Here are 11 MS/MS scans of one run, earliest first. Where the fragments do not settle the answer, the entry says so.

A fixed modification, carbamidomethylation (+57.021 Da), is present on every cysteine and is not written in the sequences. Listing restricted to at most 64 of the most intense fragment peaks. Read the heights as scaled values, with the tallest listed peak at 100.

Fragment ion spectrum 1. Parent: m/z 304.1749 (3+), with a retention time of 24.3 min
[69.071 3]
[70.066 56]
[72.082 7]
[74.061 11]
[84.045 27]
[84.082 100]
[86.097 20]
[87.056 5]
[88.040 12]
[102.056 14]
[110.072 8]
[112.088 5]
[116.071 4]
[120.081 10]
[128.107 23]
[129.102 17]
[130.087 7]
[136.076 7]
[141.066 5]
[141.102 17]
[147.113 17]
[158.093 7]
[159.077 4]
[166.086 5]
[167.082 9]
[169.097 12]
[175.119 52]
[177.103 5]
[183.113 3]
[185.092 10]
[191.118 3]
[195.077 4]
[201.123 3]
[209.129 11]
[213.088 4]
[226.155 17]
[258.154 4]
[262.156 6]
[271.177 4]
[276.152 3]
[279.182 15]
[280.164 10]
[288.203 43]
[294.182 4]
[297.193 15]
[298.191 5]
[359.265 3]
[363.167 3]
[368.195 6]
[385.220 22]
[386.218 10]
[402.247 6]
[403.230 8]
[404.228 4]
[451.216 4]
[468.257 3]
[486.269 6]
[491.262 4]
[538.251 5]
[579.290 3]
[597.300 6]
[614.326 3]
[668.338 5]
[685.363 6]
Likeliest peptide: KPAET[Dehydrated]NLR
Confidence: leaning
Lower-ranked matches: KPAE[Dehydrated]TNLR, doubtful
Annotation, assuming the first: 175.119 y1+, 288.203 y2+, 402.247 y3+, 614.326 y5+, 685.363 y6+, 226.155 b2+, 297.193 b3+, 158.093 y1-NH3+, 271.177 y2-NH3+, 385.220 y3-NH3+, 468.257 y4-NH3+, 597.300 y5-NH3+, 668.338 y6-NH3+, 209.129 b2-NH3+, 279.182 b3-H2O+, 280.164 b3-NH3+, 491.262 b5-H2O+, 141.102 internal PA-CO, 169.097 internal PA, 185.092 internal ET[Dehydrated]-CO, 195.077 internal ET[Dehydrated]-H2O, 213.088 internal ET[Dehydrated], 70.066 imm(P), 84.045 imm(E-H2O), 84.082 imm(K-NH3), 86.097 imm(L/I), 87.056 imm(N), 102.056 imm(E), 112.088 imm(R-NH3)

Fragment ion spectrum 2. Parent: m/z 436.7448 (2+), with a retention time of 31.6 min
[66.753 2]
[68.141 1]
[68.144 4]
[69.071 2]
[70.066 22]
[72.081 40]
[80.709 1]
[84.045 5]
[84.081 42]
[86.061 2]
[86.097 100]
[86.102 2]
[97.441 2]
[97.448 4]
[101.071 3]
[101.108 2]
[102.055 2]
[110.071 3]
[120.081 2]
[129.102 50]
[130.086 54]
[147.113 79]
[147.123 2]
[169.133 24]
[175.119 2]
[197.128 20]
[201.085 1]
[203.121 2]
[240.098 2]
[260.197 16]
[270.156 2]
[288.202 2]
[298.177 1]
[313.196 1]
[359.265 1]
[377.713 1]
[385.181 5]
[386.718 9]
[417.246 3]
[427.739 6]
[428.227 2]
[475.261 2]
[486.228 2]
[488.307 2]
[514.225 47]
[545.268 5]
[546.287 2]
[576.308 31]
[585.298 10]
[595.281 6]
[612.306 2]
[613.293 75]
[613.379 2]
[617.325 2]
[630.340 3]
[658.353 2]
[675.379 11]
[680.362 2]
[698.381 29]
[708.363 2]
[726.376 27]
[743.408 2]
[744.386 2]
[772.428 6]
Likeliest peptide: [Acetyl]-ARDEVIK
Confidence: leaning
Lower-ranked matches: none in contention
Annotation: 147.113 y1+, 260.197 y2+, 359.265 y3+, 488.307 y4+, 270.156 b2+, 385.181 b3+, 514.225 b4+, 613.293 b5+, 726.376 b6+, 129.102 y1-H2O+, 130.086 y1-NH3+, 595.281 b5-H2O+, 708.363 b6-H2O+, 86.061 a1+, 486.228 a4+, 585.298 a5+, 698.381 a6+, 427.739 parent-H2O++, 72.081 imm(V), 84.045 imm(E-H2O), 84.081 imm(K-NH3), 86.097 imm(L/I), 101.108 imm(K), 102.055 imm(E)

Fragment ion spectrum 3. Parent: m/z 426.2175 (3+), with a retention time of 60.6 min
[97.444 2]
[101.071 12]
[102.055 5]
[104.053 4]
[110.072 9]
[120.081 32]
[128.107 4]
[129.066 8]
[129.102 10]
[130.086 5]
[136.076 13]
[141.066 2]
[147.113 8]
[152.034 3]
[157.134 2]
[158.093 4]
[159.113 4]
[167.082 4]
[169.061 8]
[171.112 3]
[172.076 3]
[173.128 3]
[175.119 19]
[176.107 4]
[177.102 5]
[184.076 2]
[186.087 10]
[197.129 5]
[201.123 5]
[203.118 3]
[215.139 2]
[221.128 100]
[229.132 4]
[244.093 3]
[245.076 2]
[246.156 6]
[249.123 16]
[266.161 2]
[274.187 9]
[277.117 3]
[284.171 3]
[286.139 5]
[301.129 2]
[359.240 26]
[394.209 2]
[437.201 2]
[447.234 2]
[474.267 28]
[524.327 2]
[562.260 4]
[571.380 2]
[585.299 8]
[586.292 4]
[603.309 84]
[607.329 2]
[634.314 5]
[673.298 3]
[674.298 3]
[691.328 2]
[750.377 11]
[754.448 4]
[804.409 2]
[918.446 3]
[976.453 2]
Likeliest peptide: GQLGDAVSGTDVR selected as M+2
Confidence: fairly confident
Lower-ranked matches: none in contention
Annotation: 175.119 y1+, 274.187 y2+, 634.314 y6+, 186.087 b2+, 169.061 b2-NH3+, 158.093 a2+, 101.071 imm(Q)

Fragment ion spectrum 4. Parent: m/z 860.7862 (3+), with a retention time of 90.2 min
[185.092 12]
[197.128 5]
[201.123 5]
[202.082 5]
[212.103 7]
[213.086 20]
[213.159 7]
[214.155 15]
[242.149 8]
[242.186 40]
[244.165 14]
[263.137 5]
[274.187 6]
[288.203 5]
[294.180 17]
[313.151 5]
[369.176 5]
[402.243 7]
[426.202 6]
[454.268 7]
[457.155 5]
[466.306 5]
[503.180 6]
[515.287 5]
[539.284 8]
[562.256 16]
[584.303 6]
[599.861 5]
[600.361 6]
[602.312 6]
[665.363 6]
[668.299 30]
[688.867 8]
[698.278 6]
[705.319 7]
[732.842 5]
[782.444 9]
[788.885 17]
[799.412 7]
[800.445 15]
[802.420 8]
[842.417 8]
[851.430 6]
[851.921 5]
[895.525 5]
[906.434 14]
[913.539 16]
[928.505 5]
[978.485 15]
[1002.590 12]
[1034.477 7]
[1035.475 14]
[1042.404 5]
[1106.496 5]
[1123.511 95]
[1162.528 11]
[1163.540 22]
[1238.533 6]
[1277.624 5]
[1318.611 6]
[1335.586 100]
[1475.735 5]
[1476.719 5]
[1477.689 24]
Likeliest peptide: PAPAETLRPFSPPQGPPPPPARM[Oxidation]R
Confidence: doubtful
Lower-ranked matches: none in contention
Annotation: 584.303 b11++

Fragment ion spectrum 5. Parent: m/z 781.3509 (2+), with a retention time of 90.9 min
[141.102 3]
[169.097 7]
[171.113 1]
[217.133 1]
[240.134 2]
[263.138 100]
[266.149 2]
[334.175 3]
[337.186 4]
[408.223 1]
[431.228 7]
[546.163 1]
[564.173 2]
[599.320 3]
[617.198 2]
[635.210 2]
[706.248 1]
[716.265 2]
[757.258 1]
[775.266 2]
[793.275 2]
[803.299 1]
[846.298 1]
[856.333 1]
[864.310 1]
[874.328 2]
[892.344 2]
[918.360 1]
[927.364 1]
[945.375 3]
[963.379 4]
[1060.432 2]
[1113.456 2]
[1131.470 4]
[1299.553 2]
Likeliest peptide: VASASGGSCDAPAPAPF
Confidence: fairly confident
Lower-ranked matches: none in contention
Annotation: 263.138 y2+, 334.175 y3+, 431.228 y4+, 599.320 y6+, 171.113 b2+, 892.344 b10+, 963.379 b11+, 1060.432 b12+, 1131.470 b13+, 1299.553 b15+, 240.134 b3-H2O+, 874.328 b10-H2O+, 945.375 b11-H2O+, 1113.456 b13-H2O+, 141.102 internal AP-CO, 169.097 internal AP, 266.149 internal PAP, 337.186 internal APAP

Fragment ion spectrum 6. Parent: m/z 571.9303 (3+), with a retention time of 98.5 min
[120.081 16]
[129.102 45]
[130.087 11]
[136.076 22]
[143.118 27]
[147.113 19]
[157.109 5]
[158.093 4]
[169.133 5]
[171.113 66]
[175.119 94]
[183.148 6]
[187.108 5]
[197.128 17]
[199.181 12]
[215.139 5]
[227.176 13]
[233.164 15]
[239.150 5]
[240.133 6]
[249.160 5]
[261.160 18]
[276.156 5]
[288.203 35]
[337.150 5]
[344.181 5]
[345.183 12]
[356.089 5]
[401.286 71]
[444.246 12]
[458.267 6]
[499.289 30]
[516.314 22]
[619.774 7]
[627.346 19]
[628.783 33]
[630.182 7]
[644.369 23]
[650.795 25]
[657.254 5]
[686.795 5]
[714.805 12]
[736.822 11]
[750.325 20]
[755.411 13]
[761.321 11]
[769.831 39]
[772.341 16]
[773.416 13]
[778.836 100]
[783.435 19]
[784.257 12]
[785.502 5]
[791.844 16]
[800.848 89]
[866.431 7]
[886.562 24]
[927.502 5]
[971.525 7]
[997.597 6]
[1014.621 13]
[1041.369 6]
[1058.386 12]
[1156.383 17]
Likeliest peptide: IGAGDYQPTEQDILR with a calcium ion in place of two protons (+37.947 Da); the site is not settled
Confidence: fairly confident
Lower-ranked matches: none in contention
Annotation: 175.119 y1+, 288.203 y2+, 401.286 y3+, 516.314 y4+, 644.369 y5+, 773.416 y6+, 736.822 y12++, 772.341 y13++, 800.848 y14++, 171.113 b2+, 157.109 y1-H2O+, 158.093 y1-NH3+, 499.289 y4-NH3+, 627.346 y5-NH3+, 755.411 y6-H2O+, 791.844 y14-H2O++, 143.118 a2+, 199.181 internal IL-CO, 227.176 internal IL, 136.076 imm(Y)

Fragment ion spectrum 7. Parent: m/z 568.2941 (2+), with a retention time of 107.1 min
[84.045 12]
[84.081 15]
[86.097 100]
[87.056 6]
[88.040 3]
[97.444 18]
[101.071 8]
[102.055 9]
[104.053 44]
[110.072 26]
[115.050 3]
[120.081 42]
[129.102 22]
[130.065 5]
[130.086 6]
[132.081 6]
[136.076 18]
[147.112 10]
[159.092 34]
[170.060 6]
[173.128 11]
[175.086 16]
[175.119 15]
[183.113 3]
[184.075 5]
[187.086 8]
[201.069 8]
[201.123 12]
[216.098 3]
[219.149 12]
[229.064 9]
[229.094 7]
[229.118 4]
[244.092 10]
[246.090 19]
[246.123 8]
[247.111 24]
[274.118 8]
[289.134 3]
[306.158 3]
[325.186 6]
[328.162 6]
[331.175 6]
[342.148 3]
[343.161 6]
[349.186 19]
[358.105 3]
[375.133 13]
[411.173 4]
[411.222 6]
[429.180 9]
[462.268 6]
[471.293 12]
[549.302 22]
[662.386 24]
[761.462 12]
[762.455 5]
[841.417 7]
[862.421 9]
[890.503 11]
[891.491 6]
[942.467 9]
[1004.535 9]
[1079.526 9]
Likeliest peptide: MNEVISLW[Oxidation]K
Confidence: fairly confident
Lower-ranked matches: none in contention
Annotation: 147.112 y1+, 349.186 y2+, 462.268 y3+, 549.302 y4+, 662.386 y5+, 761.462 y6+, 890.503 y7+, 1004.535 y8+, 246.090 b2+, 375.133 b3+, 129.102 y1-H2O+, 130.086 y1-NH3+, 331.175 y2-H2O+, 229.064 b2-NH3+, 358.105 b3-NH3+, 173.128 internal IS-CO, 183.113 internal IS-H2O, 201.123 internal IS, 216.098 internal NE-CO, 229.118 internal EV, 244.092 internal NE, 343.161 internal NEV, 84.045 imm(E-H2O), 84.081 imm(K-NH3), 86.097 imm(L/I), 87.056 imm(N), 102.055 imm(E), 104.053 imm(M), 159.092 imm(W)

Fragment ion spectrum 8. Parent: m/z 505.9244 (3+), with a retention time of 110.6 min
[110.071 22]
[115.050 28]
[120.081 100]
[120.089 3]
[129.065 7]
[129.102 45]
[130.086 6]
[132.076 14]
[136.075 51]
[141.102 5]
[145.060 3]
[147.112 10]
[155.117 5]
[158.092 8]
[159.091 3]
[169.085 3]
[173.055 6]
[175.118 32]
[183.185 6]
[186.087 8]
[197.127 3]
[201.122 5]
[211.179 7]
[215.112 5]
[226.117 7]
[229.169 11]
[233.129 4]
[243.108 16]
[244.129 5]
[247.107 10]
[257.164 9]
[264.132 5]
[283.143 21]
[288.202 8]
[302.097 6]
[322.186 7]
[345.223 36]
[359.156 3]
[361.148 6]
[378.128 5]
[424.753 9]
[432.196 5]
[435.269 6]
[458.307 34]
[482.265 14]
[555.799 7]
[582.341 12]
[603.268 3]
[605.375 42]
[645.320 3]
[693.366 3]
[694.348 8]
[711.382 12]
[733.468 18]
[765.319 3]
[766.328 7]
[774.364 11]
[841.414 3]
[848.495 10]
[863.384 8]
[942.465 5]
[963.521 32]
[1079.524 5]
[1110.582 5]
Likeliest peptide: GGQYFN[Deamidated]DKFIGLR
Confidence: confident
Lower-ranked matches: none in contention
Annotation: 175.118 y1+, 288.202 y2+, 345.223 y3+, 458.307 y4+, 605.375 y5+, 733.468 y6+, 848.495 y7+, 424.753 y7++, 963.521 y8+, 482.265 y8++, 1110.582 y9+, 555.799 y9++, 115.050 b2+, 243.108 b3+, 158.092 y1-NH3+, 215.112 a3+, 186.087 internal GQ, 244.129 internal DK, 359.156 internal N[Deamidated]DK, 378.128 internal FN[Deamidated]D, 120.081 imm(F), 136.075 imm(Y)

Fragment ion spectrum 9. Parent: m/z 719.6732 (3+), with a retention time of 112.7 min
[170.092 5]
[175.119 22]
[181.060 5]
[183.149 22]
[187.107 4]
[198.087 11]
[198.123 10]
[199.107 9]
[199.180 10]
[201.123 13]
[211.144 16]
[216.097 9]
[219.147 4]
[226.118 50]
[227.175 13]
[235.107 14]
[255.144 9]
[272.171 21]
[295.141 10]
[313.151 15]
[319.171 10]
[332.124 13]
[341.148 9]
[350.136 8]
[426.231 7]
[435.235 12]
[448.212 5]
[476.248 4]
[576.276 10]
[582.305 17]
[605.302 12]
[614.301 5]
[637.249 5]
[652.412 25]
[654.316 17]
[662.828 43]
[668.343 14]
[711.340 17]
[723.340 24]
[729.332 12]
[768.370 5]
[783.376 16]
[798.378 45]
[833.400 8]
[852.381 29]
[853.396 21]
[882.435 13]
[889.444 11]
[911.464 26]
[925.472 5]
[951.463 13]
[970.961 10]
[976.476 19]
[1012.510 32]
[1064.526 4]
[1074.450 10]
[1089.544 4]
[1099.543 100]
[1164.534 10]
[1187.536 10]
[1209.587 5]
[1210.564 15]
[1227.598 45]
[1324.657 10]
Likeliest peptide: QSFQEARDELVEFQEGSR selected as M+2
Confidence: fairly confident
Lower-ranked matches: none in contention
Annotation: 175.119 y1+, 319.171 y3+, 448.212 y4+, 576.276 y5+, 723.340 y6+, 852.381 y7+, 951.463 y8+, 1064.526 y9+, 768.370 y13++, 216.097 b2+, 198.087 b2-H2O+, 1074.450 b9-NH3+, 1187.536 b10-NH3+

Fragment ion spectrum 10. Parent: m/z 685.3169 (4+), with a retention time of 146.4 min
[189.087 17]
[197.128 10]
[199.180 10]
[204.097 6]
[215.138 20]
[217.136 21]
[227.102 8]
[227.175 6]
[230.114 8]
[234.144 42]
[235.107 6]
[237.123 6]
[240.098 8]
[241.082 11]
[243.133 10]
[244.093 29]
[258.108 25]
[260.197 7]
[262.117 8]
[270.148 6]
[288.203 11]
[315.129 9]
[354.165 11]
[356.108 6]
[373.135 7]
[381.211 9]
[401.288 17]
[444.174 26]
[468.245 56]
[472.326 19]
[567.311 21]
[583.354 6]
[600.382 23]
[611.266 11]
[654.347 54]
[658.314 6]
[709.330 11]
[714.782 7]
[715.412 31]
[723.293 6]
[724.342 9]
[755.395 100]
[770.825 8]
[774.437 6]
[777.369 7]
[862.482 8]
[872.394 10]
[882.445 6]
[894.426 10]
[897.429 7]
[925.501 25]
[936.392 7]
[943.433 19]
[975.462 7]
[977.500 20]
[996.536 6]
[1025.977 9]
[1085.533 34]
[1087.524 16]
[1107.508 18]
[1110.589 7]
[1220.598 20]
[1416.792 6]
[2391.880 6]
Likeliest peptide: ADQELMTYSHDNIICGITSVSFSK + a sodium ion in place of a proton (+21.982 Da) (site open)
Confidence: fairly confident
Lower-ranked matches: none in contention
Annotation: 234.144 y2+, 381.211 y3+, 468.245 y4+, 567.311 y5+, 654.347 y6+, 755.395 y7+, 925.501 y9+, 1085.533 y10+, 975.462 y17++, 1025.977 y18++, 315.129 b3+, 444.174 b4+, 770.825 b13++, 189.087 internal TS, 197.128 internal IT-H2O, 199.180 internal II-CO, 215.138 internal IT, 227.175 internal II, 230.114 internal QE-CO, 235.107 internal SF, 240.098 internal QE-H2O, 243.133 internal EL, 244.093 internal DQ, 258.108 internal QE, 373.135 internal DQE

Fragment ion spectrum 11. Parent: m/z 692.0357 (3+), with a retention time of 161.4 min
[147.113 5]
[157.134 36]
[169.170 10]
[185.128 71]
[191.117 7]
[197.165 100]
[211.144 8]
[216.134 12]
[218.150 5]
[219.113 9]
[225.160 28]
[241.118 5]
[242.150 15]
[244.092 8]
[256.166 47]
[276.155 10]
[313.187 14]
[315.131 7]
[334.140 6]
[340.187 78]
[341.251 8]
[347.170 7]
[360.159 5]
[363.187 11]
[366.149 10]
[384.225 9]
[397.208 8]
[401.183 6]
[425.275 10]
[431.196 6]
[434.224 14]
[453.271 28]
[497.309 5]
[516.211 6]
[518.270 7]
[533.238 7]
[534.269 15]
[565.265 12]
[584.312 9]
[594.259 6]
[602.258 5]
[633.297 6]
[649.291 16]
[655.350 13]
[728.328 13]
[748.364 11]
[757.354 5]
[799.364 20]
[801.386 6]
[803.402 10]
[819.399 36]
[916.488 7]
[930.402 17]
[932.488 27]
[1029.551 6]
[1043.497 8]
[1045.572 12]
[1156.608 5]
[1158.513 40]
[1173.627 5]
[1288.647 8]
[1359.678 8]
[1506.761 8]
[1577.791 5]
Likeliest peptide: IAALQAFADQLIAVDH[Oxidation]YAK
Confidence: tentative
Lower-ranked matches: none in contention
Annotation: 147.113 y1+, 218.150 y2+, 534.269 y4+, 649.291 y5+, 748.364 y6+, 819.399 y7+, 932.488 y8+, 1045.572 y9+, 1173.627 y10+, 1288.647 y11+, 1359.678 y12+, 1506.761 y13+, 1577.791 y14+, 185.128 b2+, 256.166 b3+, 497.309 b5+, 801.386 y7-H2O+, 1156.608 y10-NH3+, 157.134 a2+, 313.187 internal ALQ, 315.131 internal ADQ, 334.140 internal FAD, 347.170 internal QAF, 384.225 internal AALQ

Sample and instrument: Sampled organism(s): Mus musculus. Digestion protease: trypsin. Acquisition: HCD on Q Exactive Plus.